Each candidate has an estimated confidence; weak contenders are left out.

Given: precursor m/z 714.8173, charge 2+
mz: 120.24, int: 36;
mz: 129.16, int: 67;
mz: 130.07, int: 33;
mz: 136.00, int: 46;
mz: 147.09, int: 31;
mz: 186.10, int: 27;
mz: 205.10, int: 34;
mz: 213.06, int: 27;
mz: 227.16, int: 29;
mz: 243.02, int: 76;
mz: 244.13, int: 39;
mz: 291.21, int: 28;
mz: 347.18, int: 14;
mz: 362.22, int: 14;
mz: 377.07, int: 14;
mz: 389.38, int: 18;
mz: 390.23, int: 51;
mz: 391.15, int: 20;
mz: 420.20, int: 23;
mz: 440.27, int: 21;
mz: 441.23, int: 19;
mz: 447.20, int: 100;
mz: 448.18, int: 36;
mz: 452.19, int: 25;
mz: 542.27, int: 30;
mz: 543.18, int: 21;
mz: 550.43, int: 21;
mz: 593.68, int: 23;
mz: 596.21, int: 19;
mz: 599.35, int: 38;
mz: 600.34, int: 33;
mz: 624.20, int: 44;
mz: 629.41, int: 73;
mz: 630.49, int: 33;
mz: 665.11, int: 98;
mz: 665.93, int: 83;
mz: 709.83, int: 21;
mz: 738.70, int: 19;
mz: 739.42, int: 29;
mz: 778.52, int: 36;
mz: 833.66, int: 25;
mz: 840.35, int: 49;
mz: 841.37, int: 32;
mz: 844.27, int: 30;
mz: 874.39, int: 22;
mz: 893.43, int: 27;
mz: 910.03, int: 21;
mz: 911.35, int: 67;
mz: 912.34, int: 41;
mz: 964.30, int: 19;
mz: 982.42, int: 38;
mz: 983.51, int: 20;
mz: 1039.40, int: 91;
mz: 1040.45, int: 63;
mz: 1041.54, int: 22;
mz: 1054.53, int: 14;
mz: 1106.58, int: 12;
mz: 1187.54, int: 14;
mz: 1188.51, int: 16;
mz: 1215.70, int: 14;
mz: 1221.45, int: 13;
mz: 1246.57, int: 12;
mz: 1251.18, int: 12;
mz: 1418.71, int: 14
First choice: [Acetyl]-AEFGAATDFGEGSK, 99%
Mods: acetylation on the N-terminus | Molecular formula: C62H89N15O24 | Theoretical neutral mass: 1427.6205 Da | Mass error: -0.3 ppm | Matched intensity: 44% | Protein: Heterogeneous nuclear ribonucleoprotein D-like-B isoform X1 (hnrnpdl.S, A0A8J0U4L6) | Species: Xenopus laevis | Stretches of unproven order: A1-E2, F9-G10, G12-S13
Annotated peaks: y1 at 147.09, y3 at 291.21, y4 at 420.20, y6 at 624.20, y7 at 739.42, y8 at 840.35, y9 at 911.35, y10 at 982.42, y11 at 1039.40, y12++ at 593.68, b2 at 243.02, b3 at 390.23, b4 at 447.20, y9-H2O at 893.43, y10-H2O at 964.30, a3 at 362.22, F immonium at 120.24, b4 13C at 448.18, y8 13C at 841.37, y9 13C at 912.34, y10 13C at 983.51, y11 13C at 1040.45

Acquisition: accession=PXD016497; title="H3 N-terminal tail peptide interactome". Sample origin: Xenopus laevis. Sample conditions: material: egg extract; extract: biotinylated H3.3 N-terminal tail peptide pull-down, streptavidin beads. Digestion enzyme: trypsin. Instrument and fragmentation method: Orbitrap Fusion, HCD. The fragment scans are low resolution (about ±0.5 m/z).